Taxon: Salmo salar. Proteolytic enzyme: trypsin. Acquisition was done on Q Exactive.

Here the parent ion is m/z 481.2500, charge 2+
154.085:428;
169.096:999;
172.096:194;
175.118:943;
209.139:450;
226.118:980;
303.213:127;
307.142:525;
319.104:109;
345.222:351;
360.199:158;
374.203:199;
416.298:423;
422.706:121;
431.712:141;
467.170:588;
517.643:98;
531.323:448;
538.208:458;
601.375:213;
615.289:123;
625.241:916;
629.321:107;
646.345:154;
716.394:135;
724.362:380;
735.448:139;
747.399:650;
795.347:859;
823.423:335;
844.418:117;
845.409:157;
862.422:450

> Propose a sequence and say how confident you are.
VDTDDLKR
Match probability: 0.99

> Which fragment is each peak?
y1 = 175.118, y2 = 303.213, y3 = 416.298, y4 = 531.323, y5 = 646.345, y6 = 747.399, y6++ = 374.203, y7 = 862.422, y7++ = 431.712, y5-NH3 = 629.321, y7-H2O = 844.418, y7-NH3 = 845.409, y7-H2O++ = 422.706

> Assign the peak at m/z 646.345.
m/z: 646.345 | Ion: y5 | Description: the last 5 residues (DDLKR), charge 1+